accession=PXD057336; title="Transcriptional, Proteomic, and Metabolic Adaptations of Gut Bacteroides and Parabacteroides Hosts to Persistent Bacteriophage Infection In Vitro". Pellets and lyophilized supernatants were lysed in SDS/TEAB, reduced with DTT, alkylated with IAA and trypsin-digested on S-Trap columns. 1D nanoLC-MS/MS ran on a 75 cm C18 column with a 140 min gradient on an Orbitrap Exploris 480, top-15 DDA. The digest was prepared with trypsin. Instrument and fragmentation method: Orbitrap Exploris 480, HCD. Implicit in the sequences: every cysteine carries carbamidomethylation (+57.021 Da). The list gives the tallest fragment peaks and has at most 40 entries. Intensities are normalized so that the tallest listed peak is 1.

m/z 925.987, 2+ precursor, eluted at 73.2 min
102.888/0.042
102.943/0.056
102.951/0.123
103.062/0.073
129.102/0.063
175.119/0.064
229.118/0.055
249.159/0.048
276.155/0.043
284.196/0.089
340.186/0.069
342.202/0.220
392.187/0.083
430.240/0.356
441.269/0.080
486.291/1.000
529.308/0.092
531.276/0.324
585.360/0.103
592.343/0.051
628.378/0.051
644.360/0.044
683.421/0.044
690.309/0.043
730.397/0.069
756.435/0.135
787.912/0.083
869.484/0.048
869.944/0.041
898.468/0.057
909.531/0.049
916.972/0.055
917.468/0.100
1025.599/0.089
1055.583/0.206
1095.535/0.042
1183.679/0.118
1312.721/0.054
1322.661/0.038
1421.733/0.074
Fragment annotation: 175.119 = y1 | 249.159 = a2 | 430.240 = y4 | 529.308 = y5 | 592.343 = y11^2 | 628.378 = y6 | 730.397 = y13^2 | 756.435 = y7 | 787.912 = y14^2 | 916.972 = parent-H2O^2 | 917.468 = parent-NH3^2 | 1055.583 = y10 | 1095.535 = b9 | 1183.679 = y11 | 1312.721 = y12 | 1322.661 = b11 | 1421.733 = b12
Possible sequences: {"LYDFEKEGIQVVPSAR": 0.99}
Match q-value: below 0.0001; Neutral mass: 1849.959 Da; Order taken from the database: L1-Y2, E7-I9, P13-A15